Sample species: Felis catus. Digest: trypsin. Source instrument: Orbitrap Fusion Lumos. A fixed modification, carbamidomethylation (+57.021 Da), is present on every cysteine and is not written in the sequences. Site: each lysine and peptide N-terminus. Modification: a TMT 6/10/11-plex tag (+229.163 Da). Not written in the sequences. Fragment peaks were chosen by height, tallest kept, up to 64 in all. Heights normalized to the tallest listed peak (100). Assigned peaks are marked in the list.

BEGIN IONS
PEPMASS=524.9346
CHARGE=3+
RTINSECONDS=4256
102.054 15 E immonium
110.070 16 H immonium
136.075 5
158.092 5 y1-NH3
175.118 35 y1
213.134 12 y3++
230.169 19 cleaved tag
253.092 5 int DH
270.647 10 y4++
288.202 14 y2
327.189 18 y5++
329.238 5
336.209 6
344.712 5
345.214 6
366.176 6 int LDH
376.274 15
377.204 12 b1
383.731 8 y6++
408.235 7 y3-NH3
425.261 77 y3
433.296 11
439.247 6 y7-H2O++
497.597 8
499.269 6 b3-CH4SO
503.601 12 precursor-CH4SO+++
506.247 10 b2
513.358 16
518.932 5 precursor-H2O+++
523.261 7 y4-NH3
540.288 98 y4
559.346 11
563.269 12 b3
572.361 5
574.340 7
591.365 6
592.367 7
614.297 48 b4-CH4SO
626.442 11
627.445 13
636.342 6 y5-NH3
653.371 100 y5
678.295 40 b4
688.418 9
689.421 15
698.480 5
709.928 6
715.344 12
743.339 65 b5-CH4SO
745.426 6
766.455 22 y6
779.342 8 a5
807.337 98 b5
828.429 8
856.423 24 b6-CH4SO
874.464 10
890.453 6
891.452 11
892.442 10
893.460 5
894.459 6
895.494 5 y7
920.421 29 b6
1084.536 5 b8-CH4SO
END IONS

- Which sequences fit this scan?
  M[Oxidation]EGDELLDHLR
Confidence: 99%
Probable second peptide in the scan: AVLIAGQPGTGK/3 at m/z 524.00, with y1 376.274, y2 433.296, b3 513.358, y4 591.365, b4 626.442, y5 688.418